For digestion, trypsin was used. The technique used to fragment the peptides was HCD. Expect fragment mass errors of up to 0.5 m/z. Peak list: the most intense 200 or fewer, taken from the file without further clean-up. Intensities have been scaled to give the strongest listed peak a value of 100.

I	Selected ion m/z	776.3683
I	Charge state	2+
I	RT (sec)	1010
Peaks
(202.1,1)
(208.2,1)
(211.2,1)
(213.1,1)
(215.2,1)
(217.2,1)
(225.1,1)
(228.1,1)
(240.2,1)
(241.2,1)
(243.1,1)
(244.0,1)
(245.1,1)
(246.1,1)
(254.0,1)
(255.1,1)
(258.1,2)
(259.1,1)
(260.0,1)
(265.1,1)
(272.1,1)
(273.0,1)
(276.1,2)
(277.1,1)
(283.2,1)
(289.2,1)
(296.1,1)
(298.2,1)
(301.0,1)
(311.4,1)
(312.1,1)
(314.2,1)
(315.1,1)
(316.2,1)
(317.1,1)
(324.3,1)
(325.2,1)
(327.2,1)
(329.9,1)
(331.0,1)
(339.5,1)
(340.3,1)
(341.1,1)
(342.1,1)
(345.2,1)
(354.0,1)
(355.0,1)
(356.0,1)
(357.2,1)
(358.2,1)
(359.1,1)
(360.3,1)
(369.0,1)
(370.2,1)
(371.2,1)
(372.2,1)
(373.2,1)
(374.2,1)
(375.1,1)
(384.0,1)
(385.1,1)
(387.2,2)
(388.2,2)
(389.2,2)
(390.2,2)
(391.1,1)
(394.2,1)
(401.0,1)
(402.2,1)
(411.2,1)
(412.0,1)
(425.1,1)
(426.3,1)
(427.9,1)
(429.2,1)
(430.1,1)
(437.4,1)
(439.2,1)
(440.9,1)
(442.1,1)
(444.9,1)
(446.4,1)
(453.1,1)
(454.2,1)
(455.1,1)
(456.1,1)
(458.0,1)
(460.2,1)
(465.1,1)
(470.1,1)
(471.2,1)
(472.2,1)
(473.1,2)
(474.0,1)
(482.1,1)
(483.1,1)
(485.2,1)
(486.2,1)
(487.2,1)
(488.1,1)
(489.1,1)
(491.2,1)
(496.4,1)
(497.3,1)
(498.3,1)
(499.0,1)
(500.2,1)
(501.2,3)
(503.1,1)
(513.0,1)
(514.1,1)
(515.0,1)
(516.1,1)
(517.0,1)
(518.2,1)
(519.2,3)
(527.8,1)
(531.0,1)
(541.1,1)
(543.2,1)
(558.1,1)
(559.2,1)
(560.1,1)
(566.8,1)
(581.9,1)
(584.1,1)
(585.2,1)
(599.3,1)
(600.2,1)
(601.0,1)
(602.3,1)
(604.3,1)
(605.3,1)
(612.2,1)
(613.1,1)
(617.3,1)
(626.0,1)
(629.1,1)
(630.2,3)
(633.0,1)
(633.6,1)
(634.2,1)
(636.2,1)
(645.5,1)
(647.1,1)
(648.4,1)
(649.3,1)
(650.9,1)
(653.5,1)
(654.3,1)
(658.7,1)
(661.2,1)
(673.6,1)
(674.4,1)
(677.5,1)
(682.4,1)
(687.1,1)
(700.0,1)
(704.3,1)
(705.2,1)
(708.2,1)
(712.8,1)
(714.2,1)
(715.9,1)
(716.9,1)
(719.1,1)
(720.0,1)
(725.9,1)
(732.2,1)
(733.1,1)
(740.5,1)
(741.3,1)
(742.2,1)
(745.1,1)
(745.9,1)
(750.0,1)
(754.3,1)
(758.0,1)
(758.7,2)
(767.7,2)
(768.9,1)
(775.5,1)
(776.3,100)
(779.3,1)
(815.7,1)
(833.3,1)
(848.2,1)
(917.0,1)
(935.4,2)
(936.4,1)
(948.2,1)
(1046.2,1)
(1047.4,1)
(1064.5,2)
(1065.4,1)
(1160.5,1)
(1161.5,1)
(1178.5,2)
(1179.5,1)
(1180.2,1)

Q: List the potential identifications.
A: TSGKNESEDTLTNR
How sure: confident, 99%
Alternatives: -

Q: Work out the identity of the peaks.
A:
- y10, 1178.5
- y3, 390.2
- parent-H2O²⁺, 767.7
- y9, 1064.5
- y8, 935.4
- y5, 604.3
- y12²⁺, 682.4
- y10 M+1, 1179.5
- b5, 488.1
- b5-NH3, 471.2
- b4, 374.2
- b5-H2O, 470.1
- y7, 848.2
- b3, 246.1
- y13²⁺, 725.9
- y9 M+1, 1065.4
- b6, 617.3
- y8 M+1, 936.4
- b4-H2O, 356.0
- b7, 704.3
- y10-NH3, 1161.5
- y2, 289.2
- b3-H2O, 228.1
- y2-NH3, 272.1
- y4, 503.1
- b5 M+1, 489.1
- y4-NH3, 486.2
- b8, 833.3
- y3 M+1, 391.1
- y5 M+1, 605.3
- a5, 460.2
- b9, 948.2
- b6-NH3, 600.2
- b6-H2O, 599.3
- b4 M+1, 375.1

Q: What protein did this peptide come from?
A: Catalase X (katX, P94377), residues 25 to 38.

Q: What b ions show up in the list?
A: b3, b4, b5, b6, b7, b8 and b9.

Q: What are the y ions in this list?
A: y2, y3, y4, y5, y7, y8, y9, y10, y12 and y13.

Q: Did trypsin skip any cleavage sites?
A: 1 in total, after K4.